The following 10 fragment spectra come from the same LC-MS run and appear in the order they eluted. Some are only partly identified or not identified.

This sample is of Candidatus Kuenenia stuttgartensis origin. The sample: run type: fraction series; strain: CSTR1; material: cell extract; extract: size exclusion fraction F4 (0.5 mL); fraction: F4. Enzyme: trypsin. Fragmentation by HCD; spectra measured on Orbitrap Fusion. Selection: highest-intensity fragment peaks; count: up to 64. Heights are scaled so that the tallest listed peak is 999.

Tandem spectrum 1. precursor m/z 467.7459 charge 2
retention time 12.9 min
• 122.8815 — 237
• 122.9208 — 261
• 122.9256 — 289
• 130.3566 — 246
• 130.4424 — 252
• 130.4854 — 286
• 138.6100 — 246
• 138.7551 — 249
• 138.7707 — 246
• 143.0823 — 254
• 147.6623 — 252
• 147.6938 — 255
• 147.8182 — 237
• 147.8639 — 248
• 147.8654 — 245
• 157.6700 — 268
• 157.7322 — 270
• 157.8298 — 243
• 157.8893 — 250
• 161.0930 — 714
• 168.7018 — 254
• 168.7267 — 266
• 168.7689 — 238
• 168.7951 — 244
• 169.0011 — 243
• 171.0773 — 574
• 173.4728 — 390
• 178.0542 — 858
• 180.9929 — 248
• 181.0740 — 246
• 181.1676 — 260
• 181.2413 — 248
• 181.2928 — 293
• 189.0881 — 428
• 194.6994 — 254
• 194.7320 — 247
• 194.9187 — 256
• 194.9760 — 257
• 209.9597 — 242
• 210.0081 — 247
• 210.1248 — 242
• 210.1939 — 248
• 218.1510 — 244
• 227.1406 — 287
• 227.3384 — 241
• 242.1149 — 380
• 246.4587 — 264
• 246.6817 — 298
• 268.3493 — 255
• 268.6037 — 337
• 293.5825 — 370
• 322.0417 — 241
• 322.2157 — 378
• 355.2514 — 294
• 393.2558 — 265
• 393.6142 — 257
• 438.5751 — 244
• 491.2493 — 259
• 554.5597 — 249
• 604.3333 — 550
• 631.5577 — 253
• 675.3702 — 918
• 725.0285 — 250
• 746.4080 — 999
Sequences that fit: no reliable match

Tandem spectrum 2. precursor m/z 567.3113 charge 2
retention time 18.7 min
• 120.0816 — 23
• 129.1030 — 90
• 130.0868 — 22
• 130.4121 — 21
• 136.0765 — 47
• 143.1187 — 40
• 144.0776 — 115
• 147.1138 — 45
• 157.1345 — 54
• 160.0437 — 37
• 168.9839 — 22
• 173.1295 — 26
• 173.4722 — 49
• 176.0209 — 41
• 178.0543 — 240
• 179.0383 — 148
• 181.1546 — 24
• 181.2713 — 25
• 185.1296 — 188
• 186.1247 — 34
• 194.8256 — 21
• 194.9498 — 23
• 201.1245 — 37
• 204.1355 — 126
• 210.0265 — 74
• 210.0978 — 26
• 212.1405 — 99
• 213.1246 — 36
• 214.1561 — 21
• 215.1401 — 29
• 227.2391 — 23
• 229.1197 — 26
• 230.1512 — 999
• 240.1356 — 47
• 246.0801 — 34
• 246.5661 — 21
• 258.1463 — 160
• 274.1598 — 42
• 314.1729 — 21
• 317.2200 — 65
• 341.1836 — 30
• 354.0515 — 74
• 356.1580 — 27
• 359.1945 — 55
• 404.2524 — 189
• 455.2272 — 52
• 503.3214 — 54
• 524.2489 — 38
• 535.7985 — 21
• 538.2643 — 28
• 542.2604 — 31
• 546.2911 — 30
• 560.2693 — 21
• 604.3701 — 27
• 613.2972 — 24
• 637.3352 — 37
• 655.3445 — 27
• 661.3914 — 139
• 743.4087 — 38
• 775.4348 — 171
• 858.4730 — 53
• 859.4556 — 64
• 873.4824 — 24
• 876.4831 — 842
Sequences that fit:
- [Carbamidomethyl]-SITNGTVSIGK, low
Annotated peaks:
  129.10 y1-H2O
  130.09 y1-NH3
  147.11 y1
  173.13 TV-CO internal
  186.12 y2-H2O
  201.12 TV internal
  204.14 y2
  215.14 IT internal
  230.15 a2
  240.14 b2-H2O
  258.15 b2
  317.22 y3
  341.18 b3-H2O
  359.19 b3
  404.25 y4
  455.23 b4-H2O
  503.32 y5
  604.37 y6
  613.30 b6-H2O
  661.39 y7
  775.43 y8
  858.47 y9-H2O
  859.46 y9-NH3
  876.48 y9

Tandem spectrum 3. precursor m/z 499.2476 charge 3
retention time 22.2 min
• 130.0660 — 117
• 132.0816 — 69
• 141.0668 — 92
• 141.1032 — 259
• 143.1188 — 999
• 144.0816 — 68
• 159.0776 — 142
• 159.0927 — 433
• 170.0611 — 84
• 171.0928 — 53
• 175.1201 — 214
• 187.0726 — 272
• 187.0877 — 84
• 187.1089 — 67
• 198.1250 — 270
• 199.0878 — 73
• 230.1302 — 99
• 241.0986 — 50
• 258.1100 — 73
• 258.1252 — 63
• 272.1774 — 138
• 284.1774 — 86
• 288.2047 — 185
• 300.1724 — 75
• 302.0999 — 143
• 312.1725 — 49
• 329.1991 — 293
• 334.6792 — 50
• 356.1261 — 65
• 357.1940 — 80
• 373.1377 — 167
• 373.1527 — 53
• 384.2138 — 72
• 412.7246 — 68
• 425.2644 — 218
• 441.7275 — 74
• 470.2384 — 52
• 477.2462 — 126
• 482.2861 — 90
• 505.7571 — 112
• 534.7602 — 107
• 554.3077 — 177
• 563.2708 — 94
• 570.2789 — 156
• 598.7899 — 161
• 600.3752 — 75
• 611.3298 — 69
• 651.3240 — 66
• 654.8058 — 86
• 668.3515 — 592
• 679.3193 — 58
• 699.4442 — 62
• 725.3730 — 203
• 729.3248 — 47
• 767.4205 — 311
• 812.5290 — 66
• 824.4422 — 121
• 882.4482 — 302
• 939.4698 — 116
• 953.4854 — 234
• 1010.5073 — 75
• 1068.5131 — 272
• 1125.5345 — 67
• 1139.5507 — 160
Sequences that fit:
- [Carbamidomethyl]-LWADADVNEHLR, low
Annotated peaks:
  143.12 a1
  159.08 AD-CO internal
  159.09 immonium W
  175.12 y1
  187.07 AD internal
  230.13 WA-CO internal
  258.11 ADA internal
  258.13 WA internal
  288.20 y2
  302.10 DAD internal
  329.20 a2
  334.68 y5^2+
  357.19 b2
  373.14 ADAD internal
  373.15 WAD internal
  384.21 y6^2+
  425.26 y3
  441.73 y7^2+
  477.25 y8^2+
  534.76 y9^2+
  554.31 y4
  570.28 y10^2+
  651.32 y5-NH3
  654.81 y11-NH3^2+
  668.35 y5
  729.32 b6
  767.42 y6
  882.45 y7
  953.49 y8
  1068.51 y9
  1139.55 y10

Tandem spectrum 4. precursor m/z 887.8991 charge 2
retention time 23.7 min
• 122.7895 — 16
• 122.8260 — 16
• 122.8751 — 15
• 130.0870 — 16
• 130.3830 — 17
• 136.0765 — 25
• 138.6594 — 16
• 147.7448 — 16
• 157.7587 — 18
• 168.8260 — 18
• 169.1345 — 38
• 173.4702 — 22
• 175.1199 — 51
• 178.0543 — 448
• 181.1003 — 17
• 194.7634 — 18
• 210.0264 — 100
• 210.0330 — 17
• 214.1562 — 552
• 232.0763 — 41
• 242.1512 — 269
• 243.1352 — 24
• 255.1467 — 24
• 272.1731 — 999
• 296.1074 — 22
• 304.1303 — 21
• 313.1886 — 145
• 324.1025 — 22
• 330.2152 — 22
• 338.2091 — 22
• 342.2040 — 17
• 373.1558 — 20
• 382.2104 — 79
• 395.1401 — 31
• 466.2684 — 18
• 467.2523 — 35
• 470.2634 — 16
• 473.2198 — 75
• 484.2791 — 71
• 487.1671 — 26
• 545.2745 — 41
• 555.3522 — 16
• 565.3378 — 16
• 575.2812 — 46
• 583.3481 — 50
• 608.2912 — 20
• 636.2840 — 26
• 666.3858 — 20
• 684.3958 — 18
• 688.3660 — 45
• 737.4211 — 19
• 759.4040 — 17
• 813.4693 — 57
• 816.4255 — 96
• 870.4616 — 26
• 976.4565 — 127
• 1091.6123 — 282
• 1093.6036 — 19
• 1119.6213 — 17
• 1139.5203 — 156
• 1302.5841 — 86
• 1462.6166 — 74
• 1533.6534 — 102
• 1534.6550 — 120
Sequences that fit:
- [Carbamidomethyl]-AIAC[Carbamidomethyl]YYC[Carbamidomethyl]GALTSDPR, moderate
Annotated peaks:
  136.08 immonium Y
  175.12 y1
  214.16 a2
  232.08 AC[Carbamidomethyl] internal
  242.15 b2
  255.15 y2-NH3
  272.17 y2
  296.11 C[Carbamidomethyl]Y-CO internal
  313.19 b3
  324.10 C[Carbamidomethyl]Y internal
  395.14 AC[Carbamidomethyl]Y internal
  473.22 b4
  487.17 C[Carbamidomethyl]YY internal
  575.28 y5
  608.29 a5
  636.28 b5
  688.37 y6
  759.40 y7
  816.43 y8
  976.46 y9
  1139.52 y10
  1302.58 y11
  1462.62 y12
  1533.65 y13
  1534.66 y13 iso1

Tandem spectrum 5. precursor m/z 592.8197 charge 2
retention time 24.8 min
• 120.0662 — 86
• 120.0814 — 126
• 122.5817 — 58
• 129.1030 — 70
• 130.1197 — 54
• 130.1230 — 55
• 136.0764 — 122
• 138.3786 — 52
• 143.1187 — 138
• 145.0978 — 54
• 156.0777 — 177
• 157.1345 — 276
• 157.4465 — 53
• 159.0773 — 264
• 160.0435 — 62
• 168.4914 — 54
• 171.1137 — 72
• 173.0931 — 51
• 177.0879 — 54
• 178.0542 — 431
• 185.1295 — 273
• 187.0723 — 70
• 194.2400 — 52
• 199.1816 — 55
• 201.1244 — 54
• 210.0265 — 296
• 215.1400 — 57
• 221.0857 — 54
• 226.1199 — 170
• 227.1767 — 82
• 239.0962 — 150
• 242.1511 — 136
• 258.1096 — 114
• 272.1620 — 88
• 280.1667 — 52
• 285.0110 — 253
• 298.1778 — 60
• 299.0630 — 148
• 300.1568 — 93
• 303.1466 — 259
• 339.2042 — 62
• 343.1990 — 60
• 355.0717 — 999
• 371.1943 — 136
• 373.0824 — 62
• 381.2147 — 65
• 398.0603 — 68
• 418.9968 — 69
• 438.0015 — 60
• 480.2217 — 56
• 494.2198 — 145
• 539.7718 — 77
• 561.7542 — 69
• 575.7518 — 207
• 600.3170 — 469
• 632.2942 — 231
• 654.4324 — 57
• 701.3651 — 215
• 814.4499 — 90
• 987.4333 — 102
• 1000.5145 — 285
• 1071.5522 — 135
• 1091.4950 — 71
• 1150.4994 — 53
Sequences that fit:
- IAGELTPTVFH, very high
Annotated peaks:
  120.08 immonium F
  156.08 y1
  157.13 a2
  185.13 b2
  242.15 b3
  258.11 AGE internal
  280.17 PTV-H2O internal
  298.18 PTV internal
  300.16 GEL internal
  303.15 y2
  343.20 a4
  371.19 b4
  600.32 y5
  701.37 y6
  814.45 y7
  1000.51 y9
  1071.55 y10

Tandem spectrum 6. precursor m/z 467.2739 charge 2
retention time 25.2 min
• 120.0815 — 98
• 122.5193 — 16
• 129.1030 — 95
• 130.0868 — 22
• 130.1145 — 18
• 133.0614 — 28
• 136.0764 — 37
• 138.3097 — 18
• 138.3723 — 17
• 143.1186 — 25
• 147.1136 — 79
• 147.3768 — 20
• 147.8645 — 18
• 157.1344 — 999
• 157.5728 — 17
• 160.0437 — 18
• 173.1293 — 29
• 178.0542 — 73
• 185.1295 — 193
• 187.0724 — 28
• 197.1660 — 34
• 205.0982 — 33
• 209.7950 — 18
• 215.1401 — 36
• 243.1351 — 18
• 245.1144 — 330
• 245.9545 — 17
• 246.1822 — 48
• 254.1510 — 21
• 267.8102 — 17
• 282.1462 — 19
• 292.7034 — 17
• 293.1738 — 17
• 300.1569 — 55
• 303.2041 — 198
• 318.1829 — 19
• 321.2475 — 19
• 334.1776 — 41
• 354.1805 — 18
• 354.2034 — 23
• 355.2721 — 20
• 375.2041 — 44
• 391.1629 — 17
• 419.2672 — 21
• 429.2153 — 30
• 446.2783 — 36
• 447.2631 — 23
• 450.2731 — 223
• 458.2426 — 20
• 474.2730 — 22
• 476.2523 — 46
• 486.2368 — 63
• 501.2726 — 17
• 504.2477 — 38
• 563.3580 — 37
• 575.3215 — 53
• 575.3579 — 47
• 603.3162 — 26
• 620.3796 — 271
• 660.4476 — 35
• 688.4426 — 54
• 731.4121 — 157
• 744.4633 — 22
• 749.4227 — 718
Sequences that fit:
- AIEGIFGVK, very high
Annotated peaks:
  120.08 immonium F
  129.10 y1-H2O
  130.09 y1-NH3
  147.11 y1
  157.13 a2
  185.13 b2
  187.07 EG internal
  205.10 FG internal
  215.14 IE-CO internal
  243.14 IE internal
  246.18 y2
  282.15 IEG-H2O internal
  300.16 IEG internal
  303.20 y3
  318.18 GIF internal
  375.20 GIFG internal
  450.27 y4
  563.36 y5
  620.38 y6
  731.41 y7-H2O
  749.42 y7

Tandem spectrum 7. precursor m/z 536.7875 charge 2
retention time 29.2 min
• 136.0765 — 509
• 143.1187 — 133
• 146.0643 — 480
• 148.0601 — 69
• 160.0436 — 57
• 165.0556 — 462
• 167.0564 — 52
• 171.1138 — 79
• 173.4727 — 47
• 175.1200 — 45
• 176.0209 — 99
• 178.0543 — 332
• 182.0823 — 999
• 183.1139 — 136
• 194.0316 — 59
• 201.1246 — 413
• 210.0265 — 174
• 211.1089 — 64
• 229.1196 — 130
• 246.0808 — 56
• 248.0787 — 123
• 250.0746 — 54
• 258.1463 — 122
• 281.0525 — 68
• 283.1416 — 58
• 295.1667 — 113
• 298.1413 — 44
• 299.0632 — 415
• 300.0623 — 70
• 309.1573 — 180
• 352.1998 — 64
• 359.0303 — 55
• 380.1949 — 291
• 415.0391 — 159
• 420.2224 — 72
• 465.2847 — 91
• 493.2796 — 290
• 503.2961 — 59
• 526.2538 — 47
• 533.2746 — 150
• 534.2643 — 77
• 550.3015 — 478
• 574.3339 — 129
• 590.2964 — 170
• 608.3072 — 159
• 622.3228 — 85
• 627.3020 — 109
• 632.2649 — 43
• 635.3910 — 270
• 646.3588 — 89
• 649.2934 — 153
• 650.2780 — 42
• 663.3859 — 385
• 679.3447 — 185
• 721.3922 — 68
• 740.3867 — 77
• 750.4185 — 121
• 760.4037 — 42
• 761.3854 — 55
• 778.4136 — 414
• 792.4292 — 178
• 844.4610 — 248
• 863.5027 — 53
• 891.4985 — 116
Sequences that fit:
- EVPPNALGLY, very high
Annotated peaks:
  136.08 immonium Y
  182.08 y1
  201.12 a2
  211.11 b2-H2O
  229.12 b2
  283.14 PNA internal
  295.17 y2
  309.16 PPN internal
  380.19 PPNA internal
  493.28 PPNAL internal
  550.30 PPNALG internal
  590.30 b6-H2O
  608.31 b6
  721.39 b7
  750.42 a8
  760.40 b8-H2O
  761.39 b8-NH3
  778.41 b8
  844.46 y8
  863.50 a9
  891.50 b9

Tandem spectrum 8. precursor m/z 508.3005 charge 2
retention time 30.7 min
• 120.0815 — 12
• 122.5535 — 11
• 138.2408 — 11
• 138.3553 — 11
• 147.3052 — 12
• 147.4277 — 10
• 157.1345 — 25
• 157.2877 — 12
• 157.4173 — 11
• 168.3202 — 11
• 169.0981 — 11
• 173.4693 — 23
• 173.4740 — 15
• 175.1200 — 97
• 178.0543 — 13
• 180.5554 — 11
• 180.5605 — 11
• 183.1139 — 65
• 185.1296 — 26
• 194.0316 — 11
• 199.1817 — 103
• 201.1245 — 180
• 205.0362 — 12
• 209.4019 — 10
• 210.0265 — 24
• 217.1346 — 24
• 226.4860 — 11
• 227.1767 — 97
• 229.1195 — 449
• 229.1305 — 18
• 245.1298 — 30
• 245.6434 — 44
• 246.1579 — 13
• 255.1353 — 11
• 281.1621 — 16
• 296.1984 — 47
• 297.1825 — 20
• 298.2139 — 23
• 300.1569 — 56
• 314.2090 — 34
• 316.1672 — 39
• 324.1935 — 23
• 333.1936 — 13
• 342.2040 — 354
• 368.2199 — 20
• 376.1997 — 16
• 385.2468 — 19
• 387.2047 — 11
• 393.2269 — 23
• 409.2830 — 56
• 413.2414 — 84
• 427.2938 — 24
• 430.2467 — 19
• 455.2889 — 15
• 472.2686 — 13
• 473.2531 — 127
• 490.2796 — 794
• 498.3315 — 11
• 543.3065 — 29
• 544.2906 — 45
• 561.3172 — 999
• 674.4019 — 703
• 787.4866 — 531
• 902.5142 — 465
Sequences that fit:
- IDLLAPFAR, very high
Annotated peaks:
  120.08 immonium F
  157.13 LA-CO internal
  169.10 AP internal
  175.12 y1
  185.13 LA internal
  199.18 LL-CO internal
  201.12 a2
  217.13 PF-CO internal
  227.18 LL internal
  229.12 b2
  229.13 y2-NH3
  245.13 PF internal
  245.64 y4^2+
  246.16 y2
  281.16 y5^2+
  298.21 LLA internal
  314.21 a3
  316.17 APF internal
  324.19 b3-H2O
  342.20 b3
  376.20 y3-NH3
  387.20 APFA internal
  393.23 y3
  413.24 DLLA internal
  427.29 a4
  455.29 b4
  472.27 y4-H2O
  473.25 y4-NH3
  490.28 y4
  544.29 y5-NH3
  561.32 y5
  674.40 y6
  787.49 y7
  902.51 y8

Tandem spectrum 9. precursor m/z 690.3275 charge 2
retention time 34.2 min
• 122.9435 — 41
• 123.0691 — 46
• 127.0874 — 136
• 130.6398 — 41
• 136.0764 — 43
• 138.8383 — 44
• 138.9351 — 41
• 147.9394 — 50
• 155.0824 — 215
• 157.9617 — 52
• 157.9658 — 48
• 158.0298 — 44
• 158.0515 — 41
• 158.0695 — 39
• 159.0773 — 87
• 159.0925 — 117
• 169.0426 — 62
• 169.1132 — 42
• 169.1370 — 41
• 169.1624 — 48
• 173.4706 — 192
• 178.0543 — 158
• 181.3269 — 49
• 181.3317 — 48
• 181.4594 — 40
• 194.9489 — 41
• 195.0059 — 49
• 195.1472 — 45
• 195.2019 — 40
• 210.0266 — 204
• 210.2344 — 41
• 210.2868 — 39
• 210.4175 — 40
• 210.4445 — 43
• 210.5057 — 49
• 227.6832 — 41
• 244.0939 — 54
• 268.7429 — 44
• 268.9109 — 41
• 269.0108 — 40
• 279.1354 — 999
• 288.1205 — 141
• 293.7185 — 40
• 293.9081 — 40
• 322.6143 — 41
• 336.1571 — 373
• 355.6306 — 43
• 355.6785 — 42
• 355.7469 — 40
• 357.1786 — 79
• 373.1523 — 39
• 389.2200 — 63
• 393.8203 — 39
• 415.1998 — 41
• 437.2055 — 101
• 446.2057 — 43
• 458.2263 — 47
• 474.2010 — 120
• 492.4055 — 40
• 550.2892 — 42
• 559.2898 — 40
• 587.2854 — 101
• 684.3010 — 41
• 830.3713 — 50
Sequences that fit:
- TGEWLDQLTGPY, very high
Annotated peaks:
  127.09 GP-CO internal
  136.08 immonium Y
  155.08 GP internal
  159.08 b2
  159.09 immonium W
  244.09 DQ internal
  279.14 y2
  288.12 b3
  336.16 y3
  357.18 LDQ internal
  373.15 GEW internal
  415.20 WLD internal
  437.21 y4
  446.21 a4
  458.23 DQLT internal
  474.20 b4
  550.29 y5
  559.29 a5
  587.29 b5
  684.30 b6-H2O
  830.37 b7

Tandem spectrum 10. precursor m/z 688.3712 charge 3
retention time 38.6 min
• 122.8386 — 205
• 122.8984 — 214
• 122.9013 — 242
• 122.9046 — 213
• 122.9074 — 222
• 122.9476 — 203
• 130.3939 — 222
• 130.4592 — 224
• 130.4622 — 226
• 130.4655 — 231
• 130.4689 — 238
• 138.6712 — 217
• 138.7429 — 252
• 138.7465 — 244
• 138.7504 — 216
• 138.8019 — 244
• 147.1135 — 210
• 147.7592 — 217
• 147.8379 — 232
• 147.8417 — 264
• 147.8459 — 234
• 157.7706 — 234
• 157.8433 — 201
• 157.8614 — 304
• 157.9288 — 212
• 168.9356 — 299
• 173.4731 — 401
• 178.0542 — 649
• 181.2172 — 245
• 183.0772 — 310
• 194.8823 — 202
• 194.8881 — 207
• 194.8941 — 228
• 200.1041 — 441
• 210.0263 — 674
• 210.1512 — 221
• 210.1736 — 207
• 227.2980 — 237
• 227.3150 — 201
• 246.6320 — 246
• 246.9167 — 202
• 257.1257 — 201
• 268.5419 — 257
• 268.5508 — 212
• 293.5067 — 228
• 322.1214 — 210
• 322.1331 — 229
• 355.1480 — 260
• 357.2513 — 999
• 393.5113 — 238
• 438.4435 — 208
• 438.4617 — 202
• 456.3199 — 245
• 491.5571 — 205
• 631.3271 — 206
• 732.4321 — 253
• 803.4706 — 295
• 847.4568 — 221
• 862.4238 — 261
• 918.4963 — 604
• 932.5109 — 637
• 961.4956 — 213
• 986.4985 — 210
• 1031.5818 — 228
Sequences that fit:
- AQGILDEIVALDAFEVPIK, carrying a sodium ion in place of a proton (+21.982 Da) at an undetermined site, high
Annotated peaks:
  147.11 y1
  183.08 b2-NH3
  200.10 b2
  257.13 b3
  357.25 y3
  456.32 y4
  732.43 y6
  803.47 y7
  847.46 y15^2+
  862.42 b8
  918.50 y8
  932.51 y17^2+
  961.50 b9
  1031.58 y9